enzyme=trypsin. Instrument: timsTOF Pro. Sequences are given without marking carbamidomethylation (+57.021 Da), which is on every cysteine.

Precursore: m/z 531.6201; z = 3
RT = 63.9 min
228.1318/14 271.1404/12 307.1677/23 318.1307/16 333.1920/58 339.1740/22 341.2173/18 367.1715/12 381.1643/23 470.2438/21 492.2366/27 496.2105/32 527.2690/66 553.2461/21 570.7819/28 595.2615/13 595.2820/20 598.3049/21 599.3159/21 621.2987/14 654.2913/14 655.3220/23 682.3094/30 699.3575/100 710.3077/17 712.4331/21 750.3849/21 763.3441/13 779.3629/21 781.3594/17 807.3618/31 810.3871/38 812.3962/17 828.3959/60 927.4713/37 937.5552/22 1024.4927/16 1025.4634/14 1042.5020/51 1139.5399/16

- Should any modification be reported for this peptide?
  No reportable modification.

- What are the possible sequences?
  NIIIPDVETAGHWK
Estimated confidence: 99%

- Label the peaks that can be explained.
  333.19 = y2, 470.24 = y3, 527.27 = y4, 598.30 = y5, 699.36 = y6, 828.40 = y7, 927.47 = y8, 1042.50 = y9, 1139.54 = y10, 228.13 = b2, 341.22 = b3, 810.39 = y7-H2O, 1024.49 = y9-H2O, 1025.46 = y9-NH3, 367.17 = internal TAGH, 381.16 = internal GHW

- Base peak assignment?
  m/z 699.3575 is identified as y6, representing the last 6 residues (TAGHWK), charge 1+.